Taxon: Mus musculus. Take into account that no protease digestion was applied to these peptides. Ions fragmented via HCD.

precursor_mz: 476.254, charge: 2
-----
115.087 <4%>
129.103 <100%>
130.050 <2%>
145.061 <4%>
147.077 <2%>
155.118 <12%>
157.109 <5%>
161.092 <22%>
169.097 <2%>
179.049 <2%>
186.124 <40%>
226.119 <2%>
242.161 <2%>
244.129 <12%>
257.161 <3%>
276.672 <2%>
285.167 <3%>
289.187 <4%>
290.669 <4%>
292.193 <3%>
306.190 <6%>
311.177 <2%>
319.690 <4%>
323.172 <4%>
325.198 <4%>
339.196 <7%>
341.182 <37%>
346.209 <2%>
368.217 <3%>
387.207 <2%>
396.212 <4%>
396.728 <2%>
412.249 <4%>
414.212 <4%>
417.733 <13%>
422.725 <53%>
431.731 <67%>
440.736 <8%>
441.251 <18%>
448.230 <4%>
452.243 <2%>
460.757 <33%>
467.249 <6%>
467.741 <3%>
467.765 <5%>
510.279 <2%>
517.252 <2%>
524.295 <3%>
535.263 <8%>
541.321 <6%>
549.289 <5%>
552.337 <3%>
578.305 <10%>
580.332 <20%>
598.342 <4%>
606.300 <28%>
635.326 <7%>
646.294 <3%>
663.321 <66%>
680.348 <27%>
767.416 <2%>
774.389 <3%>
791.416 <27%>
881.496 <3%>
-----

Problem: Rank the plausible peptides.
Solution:
* RQYSAGKAA | 99%

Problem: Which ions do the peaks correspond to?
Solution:
y2	161.092
internal GK	186.124
y6-17^2	244.129
internal AGK	257.161
b2	285.167
y3	289.187
y4	346.209
b7-18^2	387.207
b7^2	396.212
b8-18^2	422.725
b8^2	431.731
b3	448.230
prec-18^2	467.249
prec-17^2	467.741
b4-18	517.252
b4	535.263
a5	578.305
b5	606.300
a6	635.326
b6-17	646.294
b6	663.321
b7-17	774.389
b7	791.416

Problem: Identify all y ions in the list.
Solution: y2, y3 and y4.

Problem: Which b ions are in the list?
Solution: b2, b3, b4, b5, b6, b7 and b8.

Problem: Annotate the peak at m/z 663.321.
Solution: m/z 663.321 corresponds to b6, i.e. the first 6 residues (RQYSAG), charge 1+.

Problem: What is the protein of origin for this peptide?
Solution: Carbamoyl-phosphate synthase [ammonia], mitochondrial (Cps1, Q8C196), residues 1492 to 1500.